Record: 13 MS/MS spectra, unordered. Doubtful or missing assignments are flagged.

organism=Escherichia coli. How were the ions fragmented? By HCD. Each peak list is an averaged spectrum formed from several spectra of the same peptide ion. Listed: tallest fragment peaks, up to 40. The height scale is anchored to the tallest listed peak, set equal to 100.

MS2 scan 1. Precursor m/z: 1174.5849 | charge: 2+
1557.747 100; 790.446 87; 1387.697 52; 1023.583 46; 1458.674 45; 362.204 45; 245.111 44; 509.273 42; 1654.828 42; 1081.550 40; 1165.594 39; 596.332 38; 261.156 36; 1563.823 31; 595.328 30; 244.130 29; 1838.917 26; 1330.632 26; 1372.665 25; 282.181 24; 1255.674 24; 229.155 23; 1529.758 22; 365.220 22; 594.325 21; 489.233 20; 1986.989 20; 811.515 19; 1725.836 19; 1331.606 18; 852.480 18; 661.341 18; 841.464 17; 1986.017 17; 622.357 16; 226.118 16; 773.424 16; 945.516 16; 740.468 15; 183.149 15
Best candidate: N[Deamidated]APGTMMILRDEEVPALFTNK
Probability: 90%
Close rivals: nothing close
PTMs: deamidation on N1
Protein's organism: Escherichia coli
Stretches of unproven order: N1-A2, P3-V14, P15-A16, N20-K21
Fragment assignments:
1557.747 100 = ?; 790.446 87 = y7; 1387.697 52 = ?; 1023.583 46 = ?; 1458.674 45 = ?; 362.204 45 = y3; 245.111 44 = ?; 509.273 42 = y4; 1654.828 42 = ?; 1081.550 40 = y19^2; 1165.594 39 = ?; 596.332 38 = ?; 261.156 36 = y2; 1563.823 31 = ?; 595.328 30 = ?; 244.130 29 = y2-NH3; 1838.917 26 = ?; 1330.632 26 = ?; 1372.665 25 = ?; 282.181 24 = int. PAL; 1255.674 24 = ?; 229.155 23 = ?; 1529.758 22 = ?; 365.220 22 = ?; 594.325 21 = ?; 489.233 20 = ?; 1986.989 20 = ?; 811.515 19 = ?; 1725.836 19 = ?; 1331.606 18 = ?; 852.480 18 = ?; 661.341 18 = ?; 841.464 17 = ?; 1986.017 17 = ?; 622.357 16 = y5; 226.118 16 = int. APG; 773.424 16 = y7-NH3; 945.516 16 = ?; 740.468 15 = ?; 183.149 15 = ?

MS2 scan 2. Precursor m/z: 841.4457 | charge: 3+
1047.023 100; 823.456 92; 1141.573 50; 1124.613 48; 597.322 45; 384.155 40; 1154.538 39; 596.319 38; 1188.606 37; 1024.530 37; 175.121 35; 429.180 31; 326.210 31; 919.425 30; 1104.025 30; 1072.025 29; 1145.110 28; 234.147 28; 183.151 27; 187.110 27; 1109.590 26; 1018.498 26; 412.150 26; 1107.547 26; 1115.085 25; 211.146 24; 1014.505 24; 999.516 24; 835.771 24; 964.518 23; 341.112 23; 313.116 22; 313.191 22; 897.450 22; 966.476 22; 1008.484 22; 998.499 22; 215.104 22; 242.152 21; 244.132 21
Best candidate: GALALVERNEAPLGIVYGSDAVASK with a sodium ion in place of a proton (+21.982 Da); the site is not settled
Probability: 90%
Close rivals: nothing close
Protein's organism: Escherichia coli
Fragment assignments:
1047.023 100 = ?; 823.456 92 = ?; 1141.573 50 = ?; 1124.613 48 = b11; 597.322 45 = ?; 384.155 40 = ?; 1154.538 39 = ?; 596.319 38 = ?; 1188.606 37 = y12; 1024.530 37 = b20^2; 175.121 35 = ?; 429.180 31 = ?; 326.210 31 = ?; 919.425 30 = y9; 1104.025 30 = ?; 1072.025 29 = ?; 1145.110 28 = b23^2; 234.147 28 = y2; 183.151 27 = ?; 187.110 27 = ?; 1109.590 26 = b22^2; 1018.498 26 = y10; 412.150 26 = ?; 1107.547 26 = ?; 1115.085 25 = ?; 211.146 24 = ?; 1014.505 24 = ?; 999.516 24 = y19^2; 835.771 24 = parent-NH3^3; 964.518 23 = ?; 341.112 23 = ?; 313.116 22 = ?; 313.191 22 = b4; 897.450 22 = ?; 966.476 22 = ?; 1008.484 22 = ?; 998.499 22 = ?; 215.104 22 = ?; 242.152 21 = b3; 244.132 21 = ?

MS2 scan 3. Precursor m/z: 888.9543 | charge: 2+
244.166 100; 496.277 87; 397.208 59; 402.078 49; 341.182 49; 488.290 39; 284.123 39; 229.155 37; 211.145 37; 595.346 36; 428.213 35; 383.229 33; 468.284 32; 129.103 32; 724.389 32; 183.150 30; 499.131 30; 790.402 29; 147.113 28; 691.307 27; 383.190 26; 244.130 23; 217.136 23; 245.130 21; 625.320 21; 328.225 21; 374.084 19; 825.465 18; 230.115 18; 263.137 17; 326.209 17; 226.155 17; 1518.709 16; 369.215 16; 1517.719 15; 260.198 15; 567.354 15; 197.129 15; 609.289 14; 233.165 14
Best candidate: LFDEEDIQRIEEIK
Probability: 60%
Close rivals: nothing close
Fragment assignments:
244.166 100 = ?; 496.277 87 = ?; 397.208 59 = ?; 402.078 49 = ?; 341.182 49 = ?; 488.290 39 = ?; 284.123 39 = ?; 229.155 37 = ?; 211.145 37 = ?; 595.346 36 = ?; 428.213 35 = ?; 383.229 33 = ?; 468.284 32 = ?; 129.103 32 = y1-H2O; 724.389 32 = ?; 183.150 30 = ?; 499.131 30 = ?; 790.402 29 = ?; 147.113 28 = y1; 691.307 27 = ?; 383.190 26 = ?; 244.130 23 = ?; 217.136 23 = ?; 245.130 21 = ?; 625.320 21 = ?; 328.225 21 = ?; 374.084 19 = ?; 825.465 18 = ?; 230.115 18 = ?; 263.137 17 = ?; 326.209 17 = ?; 226.155 17 = ?; 1518.709 16 = b12+i; 369.215 16 = ?; 1517.719 15 = b12; 260.198 15 = y2; 567.354 15 = ?; 197.129 15 = ?; 609.289 14 = ?; 233.165 14 = a2

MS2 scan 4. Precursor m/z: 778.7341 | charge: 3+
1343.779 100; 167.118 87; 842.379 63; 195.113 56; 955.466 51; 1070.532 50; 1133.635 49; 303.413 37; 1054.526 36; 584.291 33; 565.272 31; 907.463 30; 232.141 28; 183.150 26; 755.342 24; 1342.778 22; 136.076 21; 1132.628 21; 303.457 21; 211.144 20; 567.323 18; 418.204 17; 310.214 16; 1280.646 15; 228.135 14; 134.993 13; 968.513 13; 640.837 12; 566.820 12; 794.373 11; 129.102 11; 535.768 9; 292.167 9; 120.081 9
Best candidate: VQTQEHAIYPLVISW[Trp->Kynurenin]FADGR
Probability: 99%
Close rivals: nothing close
PTMs: oxidation to kynurenine on W15
Protein's organism: Escherichia coli
Stretches of unproven order: V1-Q2, T3-A7, A17-D18, G19-R20
Fragment assignments:
1343.779 100 = ?; 167.118 87 = ?; 842.379 63 = y7; 195.113 56 = ?; 955.466 51 = y8; 1070.532 50 = b9; 1133.635 49 = ?; 303.413 37 = ?; 1054.526 36 = y9; 584.291 33 = b10^2; 565.272 31 = y5; 907.463 30 = b8; 232.141 28 = y2; 183.150 26 = int. PL-CO; 755.342 24 = y6; 1342.778 22 = ?; 136.076 21 = Y immonium; 1132.628 21 = ?; 303.457 21 = ?; 211.144 20 = int. PL; 567.323 18 = ?; 418.204 17 = y4; 310.214 16 = int. PLV; 1280.646 15 = b11; 228.135 14 = b2; 134.993 13 = ?; 968.513 13 = ?; 640.837 12 = b11^2; 566.820 12 = ?; 794.373 11 = b7; 129.102 11 = ?; 535.768 9 = b9^2; 292.167 9 = ?; 120.081 9 = F immonium

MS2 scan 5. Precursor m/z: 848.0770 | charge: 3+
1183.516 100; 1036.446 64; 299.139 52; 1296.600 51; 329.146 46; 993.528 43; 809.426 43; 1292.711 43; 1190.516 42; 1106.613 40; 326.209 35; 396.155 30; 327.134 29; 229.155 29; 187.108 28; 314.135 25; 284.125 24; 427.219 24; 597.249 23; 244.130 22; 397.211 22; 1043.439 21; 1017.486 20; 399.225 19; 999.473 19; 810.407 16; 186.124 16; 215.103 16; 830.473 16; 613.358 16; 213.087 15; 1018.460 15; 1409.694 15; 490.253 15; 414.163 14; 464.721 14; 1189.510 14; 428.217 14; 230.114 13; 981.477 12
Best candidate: ETTISQQSAAILFC[Carbamidomethyl]VEGDATLC[Carbamidomethyl]K
Probability: 60%
Close rivals: nothing close
Fragment assignments:
1183.516 100 = ?; 1036.446 64 = ?; 299.139 52 = ?; 1296.600 51 = ?; 329.146 46 = ?; 993.528 43 = ?; 809.426 43 = ?; 1292.711 43 = ?; 1190.516 42 = ?; 1106.613 40 = ?; 326.209 35 = ?; 396.155 30 = ?; 327.134 29 = ?; 229.155 29 = ?; 187.108 28 = ?; 314.135 25 = b3-H2O; 284.125 24 = ?; 427.219 24 = b4-H2O; 597.249 23 = ?; 244.130 22 = ?; 397.211 22 = ?; 1043.439 21 = ?; 1017.486 20 = b10; 399.225 19 = ?; 999.473 19 = b10-H2O; 810.407 16 = ?; 186.124 16 = ?; 215.103 16 = ?; 830.473 16 = ?; 613.358 16 = ?; 213.087 15 = b2-H2O; 1018.460 15 = ?; 1409.694 15 = ?; 490.253 15 = ?; 414.163 14 = ?; 464.721 14 = ?; 1189.510 14 = ?; 428.217 14 = b4-H2O+i; 230.114 13 = ?; 981.477 12 = ?

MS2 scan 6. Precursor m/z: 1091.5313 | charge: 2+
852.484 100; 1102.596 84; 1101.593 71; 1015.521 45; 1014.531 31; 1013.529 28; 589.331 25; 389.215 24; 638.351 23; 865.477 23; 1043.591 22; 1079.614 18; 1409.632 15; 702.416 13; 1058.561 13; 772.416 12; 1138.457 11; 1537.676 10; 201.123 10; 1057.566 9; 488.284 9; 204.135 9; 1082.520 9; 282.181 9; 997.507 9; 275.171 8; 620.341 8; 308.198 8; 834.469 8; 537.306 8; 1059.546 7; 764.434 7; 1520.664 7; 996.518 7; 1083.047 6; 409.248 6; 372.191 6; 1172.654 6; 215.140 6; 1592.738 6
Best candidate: VTVTDKQC[Cysteinyl]EPM[Oxidation]IITVNAGK
Probability: 98%
Close rivals: nothing close
PTMs: cysteinylation on C8 and oxidation on M11
Stretches of unproven order: V1-T2, V3-Q7, C8-I12, G18-K19
Fragment assignments:
852.484 100 = ?; 1102.596 84 = ?; 1101.593 71 = ?; 1015.521 45 = ?; 1014.531 31 = ?; 1013.529 28 = ?; 589.331 25 = y6; 389.215 24 = y4; 638.351 23 = ?; 865.477 23 = ?; 1043.591 22 = ?; 1079.614 18 = ?; 1409.632 15 = ?; 702.416 13 = y7; 1058.561 13 = ?; 772.416 12 = b7; 1138.457 11 = ?; 1537.676 10 = ?; 201.123 10 = b2; 1057.566 9 = ?; 488.284 9 = y5; 204.135 9 = y2; 1082.520 9 = parent-H2O^2; 282.181 9 = b3-H2O; 997.507 9 = ?; 275.171 8 = y3; 620.341 8 = ?; 308.198 8 = ?; 834.469 8 = ?; 537.306 8 = ?; 1059.546 7 = parent-CH4SO^2; 764.434 7 = ?; 1520.664 7 = ?; 996.518 7 = ?; 1083.047 6 = ?; 409.248 6 = ?; 372.191 6 = y4-NH3; 1172.654 6 = ?; 215.140 6 = ?; 1592.738 6 = ?

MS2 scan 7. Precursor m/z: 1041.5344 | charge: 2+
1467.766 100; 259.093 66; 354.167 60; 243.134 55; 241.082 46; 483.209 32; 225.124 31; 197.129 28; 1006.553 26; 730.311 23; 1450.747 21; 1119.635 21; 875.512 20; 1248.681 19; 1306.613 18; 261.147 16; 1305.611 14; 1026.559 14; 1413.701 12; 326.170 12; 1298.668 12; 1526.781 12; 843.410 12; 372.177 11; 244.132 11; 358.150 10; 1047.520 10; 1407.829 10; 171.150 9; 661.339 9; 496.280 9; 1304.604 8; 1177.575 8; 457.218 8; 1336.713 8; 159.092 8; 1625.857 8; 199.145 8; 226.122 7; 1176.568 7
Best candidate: GNWVVIDGGSAPENDIGA[Trimethyl]IR
Probability: 70%
Close rivals: GNWVVIDGGSAPENDIVAIR [20%]
Fragment assignments for the first candidate:
1467.766 100 = ?; 259.093 66 = ?; 354.167 60 = ?; 243.134 55 = ?; 241.082 46 = ?; 483.209 32 = ?; 225.124 31 = ?; 197.129 28 = ?; 1006.553 26 = ?; 730.311 23 = ?; 1450.747 21 = ?; 1119.635 21 = ?; 875.512 20 = ?; 1248.681 19 = ?; 1306.613 18 = ?; 261.147 16 = ?; 1305.611 14 = ?; 1026.559 14 = y9; 1413.701 12 = y14; 326.170 12 = ?; 1298.668 12 = y13; 1526.781 12 = y15; 843.410 12 = ?; 372.177 11 = ?; 244.132 11 = ?; 358.150 10 = b3; 1047.520 10 = ?; 1407.829 10 = ?; 171.150 9 = ?; 661.339 9 = ?; 496.280 9 = ?; 1304.604 8 = ?; 1177.575 8 = ?; 457.218 8 = b4; 1336.713 8 = ?; 159.092 8 = W immonium; 1625.857 8 = y16; 199.145 8 = ?; 226.122 7 = ?; 1176.568 7 = ?

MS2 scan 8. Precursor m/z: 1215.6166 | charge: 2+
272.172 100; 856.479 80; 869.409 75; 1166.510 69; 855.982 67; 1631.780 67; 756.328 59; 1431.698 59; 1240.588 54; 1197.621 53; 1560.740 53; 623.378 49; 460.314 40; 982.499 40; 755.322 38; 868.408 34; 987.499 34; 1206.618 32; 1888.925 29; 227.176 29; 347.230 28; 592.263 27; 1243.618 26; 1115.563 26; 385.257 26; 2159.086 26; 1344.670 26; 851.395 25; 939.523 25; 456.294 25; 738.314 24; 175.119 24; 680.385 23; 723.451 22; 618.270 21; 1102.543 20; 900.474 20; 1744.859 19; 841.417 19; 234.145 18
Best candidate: LLVN[Deamidated]TGSLAESTQQSGYSHAIPR
Probability: 99%
Close rivals: nothing close
PTMs: deamidation on N4
Protein's organism: Escherichia coli
Stretches of unproven order: V3-T5, G6-S7, G16-Y17, S18-H19
Fragment assignments:
272.172 100 = y2; 856.479 80 = ?; 869.409 75 = ?; 1166.510 69 = ?; 855.982 67 = ?; 1631.780 67 = y15; 756.328 59 = ?; 1431.698 59 = y13; 1240.588 54 = ?; 1197.621 53 = ?; 1560.740 53 = y14; 623.378 49 = ?; 460.314 40 = ?; 982.499 40 = ?; 755.322 38 = ?; 868.408 34 = ?; 987.499 34 = y9; 1206.618 32 = parent-H2O^2; 1888.925 29 = y18; 227.176 29 = b2; 347.230 28 = ?; 592.263 27 = ?; 1243.618 26 = y11; 1115.563 26 = y10; 385.257 26 = y3; 2159.086 26 = b21; 1344.670 26 = y12; 851.395 25 = ?; 939.523 25 = ?; 456.294 25 = y4; 738.314 24 = ?; 175.119 24 = y1; 680.385 23 = y6; 723.451 22 = ?; 618.270 21 = ?; 1102.543 20 = y21^2; 900.474 20 = y8; 1744.859 19 = y16; 841.417 19 = ?; 234.145 18 = ?

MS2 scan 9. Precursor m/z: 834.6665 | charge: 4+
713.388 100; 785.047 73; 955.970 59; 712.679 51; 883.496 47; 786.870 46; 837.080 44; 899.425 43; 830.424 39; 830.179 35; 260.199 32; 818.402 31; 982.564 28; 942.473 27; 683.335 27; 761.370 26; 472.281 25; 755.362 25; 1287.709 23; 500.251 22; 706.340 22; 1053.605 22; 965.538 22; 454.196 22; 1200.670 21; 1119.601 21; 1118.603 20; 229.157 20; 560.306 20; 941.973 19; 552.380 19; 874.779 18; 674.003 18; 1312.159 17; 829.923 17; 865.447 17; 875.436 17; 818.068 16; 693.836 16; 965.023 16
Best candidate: RVEDQERSEAWWPQ[Deamidated]LHSFAVGLPGSPDLK
Probability: 90%
Close rivals: nothing close
PTMs: deamidation on Q14
Protein's organism: Escherichia coli
Stretches of unproven order: R1-D4, Q5-W11, P13-H16, G21-L22, P23-S25, P26-D27, L28-K29
Fragment assignments:
713.388 100 = y7; 785.047 73 = ?; 955.970 59 = ?; 712.679 51 = b17^3; 883.496 47 = y9; 786.870 46 = b12^2; 837.080 44 = ?; 899.425 43 = ?; 830.424 39 = parent-NH3^4; 830.179 35 = parent-H2O^4; 260.199 32 = y2; 818.402 31 = b20^3; 982.564 28 = y10; 942.473 27 = ?; 683.335 27 = ?; 761.370 26 = ?; 472.281 25 = y4; 755.362 25 = ?; 1287.709 23 = y13; 500.251 22 = b4; 706.340 22 = ?; 1053.605 22 = y11; 965.538 22 = y10-NH3; 454.196 22 = int. PGSPD; 1200.670 21 = y12; 1119.601 21 = ?; 1118.603 20 = ?; 229.157 20 = ?; 560.306 20 = ?; 941.973 19 = ?; 552.380 19 = ?; 874.779 18 = ?; 674.003 18 = ?; 1312.159 17 = b22^2; 829.923 17 = ?; 865.447 17 = ?; 875.436 17 = ?; 818.068 16 = ?; 693.836 16 = b11^2; 965.023 16 = ?

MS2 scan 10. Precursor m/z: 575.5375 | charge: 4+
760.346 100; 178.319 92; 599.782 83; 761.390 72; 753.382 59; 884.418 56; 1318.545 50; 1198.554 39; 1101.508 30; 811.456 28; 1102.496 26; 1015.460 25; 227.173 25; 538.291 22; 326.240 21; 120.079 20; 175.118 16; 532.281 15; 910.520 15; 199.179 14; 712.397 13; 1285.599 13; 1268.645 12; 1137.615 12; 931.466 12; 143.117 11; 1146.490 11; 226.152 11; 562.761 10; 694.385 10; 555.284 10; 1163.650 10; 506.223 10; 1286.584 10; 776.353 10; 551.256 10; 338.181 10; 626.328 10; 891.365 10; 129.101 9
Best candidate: ILVIGPSW[Oxidation]VGDMMMSQSLYR
Probability: 65%
Close rivals: ILVIGPSWVGDM[Oxidation]MMSQSLYR [25%]
Protein's organism: Escherichia coli
Fragment assignments for the first candidate:
760.346 100 = ?; 178.319 92 = ?; 599.782 83 = ?; 761.390 72 = ?; 753.382 59 = y6; 884.418 56 = y7; 1318.545 50 = y11; 1198.554 39 = ?; 1101.508 30 = ?; 811.456 28 = ?; 1102.496 26 = ?; 1015.460 25 = y8; 227.173 25 = b2; 538.291 22 = y4; 326.240 21 = b3; 120.079 20 = ?; 175.118 16 = y1; 532.281 15 = ?; 910.520 15 = ?; 199.179 14 = a2; 712.397 13 = ?; 1285.599 13 = ?; 1268.645 12 = ?; 1137.615 12 = ?; 931.466 12 = ?; 143.117 11 = ?; 1146.490 11 = y9; 226.152 11 = ?; 562.761 10 = ?; 694.385 10 = ?; 555.284 10 = ?; 1163.650 10 = ?; 506.223 10 = ?; 1286.584 10 = ?; 776.353 10 = ?; 551.256 10 = ?; 338.181 10 = y2; 626.328 10 = ?; 891.365 10 = ?; 129.101 9 = ?

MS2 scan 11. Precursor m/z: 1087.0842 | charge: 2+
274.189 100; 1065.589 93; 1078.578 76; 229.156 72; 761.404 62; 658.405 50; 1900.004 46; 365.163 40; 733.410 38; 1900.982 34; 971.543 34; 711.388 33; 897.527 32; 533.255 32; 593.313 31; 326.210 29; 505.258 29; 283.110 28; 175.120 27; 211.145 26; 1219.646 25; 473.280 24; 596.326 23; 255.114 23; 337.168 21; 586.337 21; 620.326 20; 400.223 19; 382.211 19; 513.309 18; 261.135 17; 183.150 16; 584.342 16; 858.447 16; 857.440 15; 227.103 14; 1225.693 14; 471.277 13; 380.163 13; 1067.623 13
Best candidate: [Carbamyl]-AATILAEQLEAFVDLRDVR
Probability: 90%
Close rivals: nothing close
PTMs: carbamylation on the N-terminus
Protein's organism: Escherichia coli
Stretches of unproven order: A1-I4, E7-L9, E10-D14, L15-D17
Fragment assignments:
274.189 100 = y2; 1065.589 93 = ?; 1078.578 76 = parent-NH3^2; 229.156 72 = ?; 761.404 62 = ?; 658.405 50 = y5; 1900.004 46 = b17; 365.163 40 = ?; 733.410 38 = ?; 1900.982 34 = b17+i; 971.543 34 = ?; 711.388 33 = ?; 897.527 32 = ?; 533.255 32 = ?; 593.313 31 = ?; 326.210 29 = ?; 505.258 29 = ?; 283.110 28 = ?; 175.120 27 = y1; 211.145 26 = ?; 1219.646 25 = y10; 473.280 24 = ?; 596.326 23 = ?; 255.114 23 = ?; 337.168 21 = ?; 586.337 21 = ?; 620.326 20 = ?; 400.223 19 = b4; 382.211 19 = b4-H2O; 513.309 18 = b5; 261.135 17 = ?; 183.150 16 = ?; 584.342 16 = b6; 858.447 16 = ?; 857.440 15 = ?; 227.103 14 = ?; 1225.693 14 = ?; 471.277 13 = ?; 380.163 13 = ?; 1067.623 13 = ?

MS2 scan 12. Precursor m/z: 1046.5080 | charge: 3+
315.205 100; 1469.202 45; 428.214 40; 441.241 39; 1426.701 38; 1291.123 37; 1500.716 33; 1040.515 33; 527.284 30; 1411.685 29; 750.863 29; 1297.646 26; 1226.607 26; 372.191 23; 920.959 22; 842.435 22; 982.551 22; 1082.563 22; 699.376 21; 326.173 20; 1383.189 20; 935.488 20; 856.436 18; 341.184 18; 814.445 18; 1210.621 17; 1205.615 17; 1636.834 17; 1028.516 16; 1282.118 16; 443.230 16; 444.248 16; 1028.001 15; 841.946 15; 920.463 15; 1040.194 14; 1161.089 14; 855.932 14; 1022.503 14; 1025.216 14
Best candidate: AKGDALEMLDREGN[Deamidated]PIESQFNYTLEPAK
Probability: 75%
Close rivals: AKGDALEMLDR[Deamidated]EGNPIESQFNYTLEPAK [10%]; AKGDALEMLDREGNPIESQ[Deamidated]FNYTLEPAK [5%]
Fragment assignments for the first candidate:
315.205 100 = y3; 1469.202 45 = ?; 428.214 40 = ?; 441.241 39 = int. TLEP; 1426.701 38 = y12; 1291.123 37 = b23^2; 1500.716 33 = ?; 1040.515 33 = parent-H2O^3; 527.284 30 = ?; 1411.685 29 = ?; 750.863 29 = ?; 1297.646 26 = y11; 1226.607 26 = ?; 372.191 23 = b4; 920.959 22 = b17^2; 842.435 22 = ?; 982.551 22 = ?; 1082.563 22 = y9; 699.376 21 = ?; 326.173 20 = int. N[Deamidated]PI; 1383.189 20 = ?; 935.488 20 = y8; 856.436 18 = b16^2; 341.184 18 = ?; 814.445 18 = ?; 1210.621 17 = y10; 1205.615 17 = ?; 1636.834 17 = y14; 1028.516 16 = ?; 1282.118 16 = b23-H2O^2; 443.230 16 = b5; 444.248 16 = y4; 1028.001 15 = ?; 841.946 15 = ?; 920.463 15 = ?; 1040.194 14 = ?; 1161.089 14 = ?; 855.932 14 = ?; 1022.503 14 = ?; 1025.216 14 = ?

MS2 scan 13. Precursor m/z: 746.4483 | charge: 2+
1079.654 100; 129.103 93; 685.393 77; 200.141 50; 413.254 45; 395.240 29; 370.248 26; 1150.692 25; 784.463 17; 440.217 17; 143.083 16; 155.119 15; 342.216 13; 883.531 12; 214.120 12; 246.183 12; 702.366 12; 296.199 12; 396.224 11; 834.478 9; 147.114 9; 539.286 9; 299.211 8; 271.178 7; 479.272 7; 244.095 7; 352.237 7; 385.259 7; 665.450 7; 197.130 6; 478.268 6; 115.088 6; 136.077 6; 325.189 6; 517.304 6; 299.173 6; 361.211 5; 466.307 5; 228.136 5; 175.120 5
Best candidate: [Carbamyl]-VAKAPVVVPAGVDVK
Probability: 98%
Close rivals: nothing close
PTMs: carbamylation on the N-terminus
Protein's organism: Escherichia coli
Stretches of unproven order: P5-V6, P9-A10, G11-V12
Fragment assignments:
1079.654 100 = y11; 129.103 93 = y1-H2O; 685.393 77 = y7; 200.141 50 = int. AK; 413.254 45 = b4; 395.240 29 = b4-H2O; 370.248 26 = ?; 1150.692 25 = y12; 784.463 17 = y8; 440.217 17 = int. PAGVD; 143.083 16 = b1; 155.119 15 = ?; 342.216 13 = b3; 883.531 12 = y9; 214.120 12 = b2; 246.183 12 = y2; 702.366 12 = ?; 296.199 12 = int. PVV; 396.224 11 = b4-NH3; 834.478 9 = ?; 147.114 9 = y1; 539.286 9 = int. PAGVDV; 299.211 8 = ?; 271.178 7 = int. AKA; 479.272 7 = ?; 244.095 7 = ?; 352.237 7 = ?; 385.259 7 = a4; 665.450 7 = ?; 197.130 6 = int. PV; 478.268 6 = ?; 115.088 6 = a1; 136.077 6 = ?; 325.189 6 = b3-NH3; 517.304 6 = y5; 299.173 6 = ?; 361.211 5 = y3; 466.307 5 = ?; 228.136 5 = int. AGV; 175.120 5 = ?